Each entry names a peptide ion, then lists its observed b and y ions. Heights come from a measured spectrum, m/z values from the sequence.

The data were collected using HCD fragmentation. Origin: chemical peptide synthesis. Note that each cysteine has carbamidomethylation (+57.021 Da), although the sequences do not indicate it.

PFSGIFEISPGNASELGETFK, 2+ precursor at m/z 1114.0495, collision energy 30
147.113 6.7 = y1
245.128 27.4 = b2
294.181 11.5 = y2
332.160 25.1 = b3
389.182 59.2 = b4
395.229 13.0 = y3
502.266 56.2 = b5
524.271 3.4 = y4
581.293 28.9 = y5
625.307 4.2 = y12++
649.334 19.5 = b6
694.377 18.3 = y6
778.377 44.0 = b7
823.420 7.9 = y7
891.461 26.2 = b8
910.452 14.4 = y8
978.493 18.2 = b9
981.489 10.3 = y9
1095.532 6.4 = y10
1152.553 9.1 = y11
1249.606 100.0 = y12
1336.638 81.5 = y13
1449.722 29.0 = y14
1578.765 16.6 = y15
1725.833 20.1 = y16

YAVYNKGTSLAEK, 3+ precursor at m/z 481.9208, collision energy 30
147.113 31.1 = y1
235.108 65.7 = b2
276.155 9.0 = y2
334.176 8.5 = b3
347.193 13.3 = y3
417.240 9.7 = y8++
460.277 2.7 = y4
474.261 31.8 = y9++
555.793 71.5 = y10++
605.327 100.0 = y11++
640.846 78.9 = y12++
648.356 7.3 = y6
705.378 59.3 = y7
833.473 20.5 = y8
947.516 21.2 = y9
1110.579 8.1 = y10

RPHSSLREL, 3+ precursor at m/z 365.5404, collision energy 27
132.102 2.8 = y1
196.114 23.0 = b3++
239.630 5.8 = b4++
254.161 100.0 = b2
283.146 1.1 = b5++
352.701 0.9 = y6++
391.220 19.2 = b3
417.246 13.1 = y3
421.230 26.4 = y7++
469.756 2.1 = y8++
482.260 2.3 = b8++
530.330 24.8 = y4
565.284 2.3 = b5
617.362 49.0 = y5
704.394 66.2 = y6
841.453 1.7 = y7

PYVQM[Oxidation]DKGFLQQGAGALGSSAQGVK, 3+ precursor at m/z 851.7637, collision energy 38
147.113 26.9 = y1
261.123 100.0 = b2
303.203 25.3 = y3
360.192 24.4 = b3
431.261 20.0 = y4
488.250 22.5 = b4
502.298 18.3 = y5
589.330 18.7 = y6
676.362 19.5 = y7
733.384 62.3 = y8
750.313 11.1 = b6
846.468 26.7 = y9
917.505 11.6 = y10
974.527 23.9 = y11
1026.496 7.1 = b20++
1045.564 7.4 = y12
1082.498 9.2 = b9
1102.585 21.2 = y13